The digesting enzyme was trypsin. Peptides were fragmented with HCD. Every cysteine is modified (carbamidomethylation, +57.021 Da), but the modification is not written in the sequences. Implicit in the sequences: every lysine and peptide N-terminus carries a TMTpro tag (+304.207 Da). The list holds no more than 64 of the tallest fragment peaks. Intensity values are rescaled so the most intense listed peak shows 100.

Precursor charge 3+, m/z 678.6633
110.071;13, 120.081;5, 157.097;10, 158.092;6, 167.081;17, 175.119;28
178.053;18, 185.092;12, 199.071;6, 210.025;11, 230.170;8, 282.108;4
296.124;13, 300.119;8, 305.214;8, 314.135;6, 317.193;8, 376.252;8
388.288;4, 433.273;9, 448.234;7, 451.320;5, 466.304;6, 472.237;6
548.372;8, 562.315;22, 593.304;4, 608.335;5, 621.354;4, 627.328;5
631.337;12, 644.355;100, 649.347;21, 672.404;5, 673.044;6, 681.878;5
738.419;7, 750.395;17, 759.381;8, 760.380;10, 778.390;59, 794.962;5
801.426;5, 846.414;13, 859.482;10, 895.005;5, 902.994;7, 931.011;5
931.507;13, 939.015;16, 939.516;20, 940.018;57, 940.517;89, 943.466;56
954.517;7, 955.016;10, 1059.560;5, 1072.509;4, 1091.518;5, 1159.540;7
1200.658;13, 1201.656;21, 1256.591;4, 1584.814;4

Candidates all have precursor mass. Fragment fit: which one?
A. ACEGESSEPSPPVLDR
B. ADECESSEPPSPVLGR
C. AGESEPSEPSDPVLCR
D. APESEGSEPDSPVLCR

AGESEPSEPSDPVLCR (C).

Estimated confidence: 99%
Fragment annotation:
  175.119 y1 +R
  448.234 y3 +LC
  644.355 y5 +PV
  759.381 y6 +D
  846.414 y7 +S
  943.466 y8 +P
  472.237 y8++
  1072.509 y9 +E
  1159.540 y10 +S
  1256.591 y11 +P
  376.252 b1 +A
  433.273 b2 +G
  562.315 b3 +E
  649.347 b4 +S
  778.390 b5 +E
  1091.518 b8 +PSE
  158.092 y1-NH3
  627.328 y5-NH3
  631.337 b4-H2O
  760.380 b5-H2O
  621.354 a4
  750.395 a5
  157.097 int PS-CO
  167.081 int PS-H2O
  185.092 int PS
  282.108 int PSD-H2O
  296.124 int SEP-H2O
  300.119 int PSD
  314.135 int SEP
  305.214 intact tag